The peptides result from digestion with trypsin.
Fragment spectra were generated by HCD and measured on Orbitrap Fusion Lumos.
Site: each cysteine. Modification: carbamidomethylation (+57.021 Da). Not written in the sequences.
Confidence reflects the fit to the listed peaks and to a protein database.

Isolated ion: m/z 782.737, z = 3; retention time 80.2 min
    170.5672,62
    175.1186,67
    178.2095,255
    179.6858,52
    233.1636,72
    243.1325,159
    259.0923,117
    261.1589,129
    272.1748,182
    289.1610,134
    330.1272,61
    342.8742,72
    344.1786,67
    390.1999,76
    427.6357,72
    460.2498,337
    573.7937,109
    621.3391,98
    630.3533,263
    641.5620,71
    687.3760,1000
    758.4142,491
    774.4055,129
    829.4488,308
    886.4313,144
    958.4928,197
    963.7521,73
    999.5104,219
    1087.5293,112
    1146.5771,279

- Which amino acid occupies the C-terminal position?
  That is arginine (R).

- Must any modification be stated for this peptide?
  No modification to report.

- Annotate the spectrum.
  y1 at 175.12, y4 at 460.25, y6 at 630.35, y7 at 687.38, y8 at 758.41, y9 at 829.45, y10 at 958.49, y11 at 1087.53, b7 at 886.43, b8 at 999.51, b9 at 1146.58, a2 at 272.17, LF-28 internal at 233.16, IE internal at 243.13, EE internal at 259.09, LF internal at 261.16, EEA internal at 330.13, IET internal at 344.18, FIE internal at 390.20

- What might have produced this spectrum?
  WIETQDLLFIEEAAGGLGVER
Probability correct: 99%
Alternatives: none found

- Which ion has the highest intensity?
  The ion y7 accounts for m/z 687.3760: the last 7 residues (GGLGVER), charge 1+.

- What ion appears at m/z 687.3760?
  m/z 687.3760: y7, the last 7 residues (GGLGVER), charge 1+.